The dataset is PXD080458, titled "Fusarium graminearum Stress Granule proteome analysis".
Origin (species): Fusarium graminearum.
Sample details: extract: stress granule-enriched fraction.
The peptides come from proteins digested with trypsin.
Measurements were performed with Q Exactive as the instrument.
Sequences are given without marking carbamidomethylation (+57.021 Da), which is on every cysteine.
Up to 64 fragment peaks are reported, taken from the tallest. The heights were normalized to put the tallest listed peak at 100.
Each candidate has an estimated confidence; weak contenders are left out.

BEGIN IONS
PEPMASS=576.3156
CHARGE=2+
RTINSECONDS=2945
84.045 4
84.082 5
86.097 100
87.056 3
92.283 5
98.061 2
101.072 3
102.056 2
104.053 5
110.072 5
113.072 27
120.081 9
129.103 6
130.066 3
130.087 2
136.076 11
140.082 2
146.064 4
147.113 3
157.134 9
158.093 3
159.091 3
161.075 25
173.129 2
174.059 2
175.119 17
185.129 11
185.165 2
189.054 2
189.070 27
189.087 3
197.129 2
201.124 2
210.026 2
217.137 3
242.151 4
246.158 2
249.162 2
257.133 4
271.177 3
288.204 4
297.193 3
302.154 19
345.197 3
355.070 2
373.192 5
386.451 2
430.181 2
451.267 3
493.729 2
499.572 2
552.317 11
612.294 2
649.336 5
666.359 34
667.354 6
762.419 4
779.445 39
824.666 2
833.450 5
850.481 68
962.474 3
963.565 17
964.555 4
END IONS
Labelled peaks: imm. L/I 86.097, imm. N 87.056, imm. M 104.053, imm. Y 136.076, internal-IA-CO 157.134, y1-NH3 158.093, a2 161.075, y1 175.119, internal-IA 185.129, b2 189.070, y2-NH3 271.177, y2 288.204, b3 302.154, a4 345.197, b4 373.192, y3 451.267, y4 552.317, y5-NH3 649.336, y5 666.359, y6-NH3 762.419, y6 779.445, y7-NH3 833.450, y7 850.481, y8 963.565
Best match: GMIALNTYLR - 0.99
PTMs: none
Calculated mass: 1150.6169 Da
Intensity explained: 75%
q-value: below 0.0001
Source protein: 60S ribosomal protein L21-A (FUG_LOCUS251698, A0A2H3H4E2)
Taxon: Gibberella zeae
Measured neutral mass: 1150.617 Da
Stretches of unproven order: G1-M2